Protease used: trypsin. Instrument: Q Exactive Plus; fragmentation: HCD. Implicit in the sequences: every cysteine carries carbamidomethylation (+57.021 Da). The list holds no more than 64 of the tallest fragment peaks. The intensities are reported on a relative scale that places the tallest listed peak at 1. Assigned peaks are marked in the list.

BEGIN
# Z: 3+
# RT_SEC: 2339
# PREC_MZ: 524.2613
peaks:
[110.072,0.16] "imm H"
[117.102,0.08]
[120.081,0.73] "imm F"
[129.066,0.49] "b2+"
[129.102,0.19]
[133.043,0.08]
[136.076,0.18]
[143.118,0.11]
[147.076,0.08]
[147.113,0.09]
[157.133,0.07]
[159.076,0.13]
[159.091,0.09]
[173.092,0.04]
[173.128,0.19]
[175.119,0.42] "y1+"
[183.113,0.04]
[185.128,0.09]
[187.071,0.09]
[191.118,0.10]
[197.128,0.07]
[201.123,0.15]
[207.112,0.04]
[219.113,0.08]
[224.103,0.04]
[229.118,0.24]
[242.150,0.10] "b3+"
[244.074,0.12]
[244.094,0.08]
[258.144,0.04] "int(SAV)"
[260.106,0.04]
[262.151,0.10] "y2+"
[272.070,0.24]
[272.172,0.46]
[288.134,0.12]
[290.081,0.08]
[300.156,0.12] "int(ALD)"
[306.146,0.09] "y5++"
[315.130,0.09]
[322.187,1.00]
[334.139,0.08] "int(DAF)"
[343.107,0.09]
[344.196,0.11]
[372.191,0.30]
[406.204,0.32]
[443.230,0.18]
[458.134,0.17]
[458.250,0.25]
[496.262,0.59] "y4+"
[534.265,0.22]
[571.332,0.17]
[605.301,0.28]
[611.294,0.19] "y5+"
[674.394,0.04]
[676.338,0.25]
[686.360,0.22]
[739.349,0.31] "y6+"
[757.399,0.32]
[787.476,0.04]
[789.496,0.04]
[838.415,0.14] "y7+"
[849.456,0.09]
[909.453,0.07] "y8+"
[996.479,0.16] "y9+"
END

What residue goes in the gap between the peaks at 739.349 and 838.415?
Delta = 99.066; match: valine (V) (residue mass 99.068).

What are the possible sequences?
GALDAFSAVQDPHSR, fairly high, 90%

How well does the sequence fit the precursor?
The calculated value is m/z 524.2585, and the resulting error is +5.4 ppm.